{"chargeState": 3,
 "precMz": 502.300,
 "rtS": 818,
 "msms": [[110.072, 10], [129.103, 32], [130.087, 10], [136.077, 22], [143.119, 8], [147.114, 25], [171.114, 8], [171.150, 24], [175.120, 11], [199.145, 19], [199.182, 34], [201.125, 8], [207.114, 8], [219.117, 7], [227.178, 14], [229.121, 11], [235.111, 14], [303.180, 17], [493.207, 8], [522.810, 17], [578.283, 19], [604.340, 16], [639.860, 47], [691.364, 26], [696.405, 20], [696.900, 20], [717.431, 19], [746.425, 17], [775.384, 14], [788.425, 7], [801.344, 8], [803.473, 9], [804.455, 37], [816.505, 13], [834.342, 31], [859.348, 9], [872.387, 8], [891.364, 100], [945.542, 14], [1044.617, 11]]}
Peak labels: y1-H2O 129.103, y1-NH3 130.087, imm(Y) 136.077, y1 147.114, a2 199.182, y2-NH3 201.125, b2 227.178, y10(2+) 522.810, y11(2+) 604.340, y12(2+) 639.860, y13(2+) 696.405, y13(2+) M+1 696.900, y7 717.431, y8 816.505, y9 945.542, y10 1044.617
Candidate sequences:
* ILAYVEVGKKEGAK, firm
Modifications: none
Cleavages seen: 8 of 13
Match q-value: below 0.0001
From protein: Aldehyde dehydrogenase B (DEACI_0771, A0A8S0WW96)
Residues: 337-350
Measured neutral mass: 1503.878 Da
Residues whose order the peaks leave open: G8-A13

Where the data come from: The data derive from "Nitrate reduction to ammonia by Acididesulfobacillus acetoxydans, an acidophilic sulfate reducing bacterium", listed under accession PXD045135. The origin of the sample is Acididesulfobacillus acetoxydans. Proteins were digested with trypsin. Acquisition: HCD on Orbitrap Exploris 480.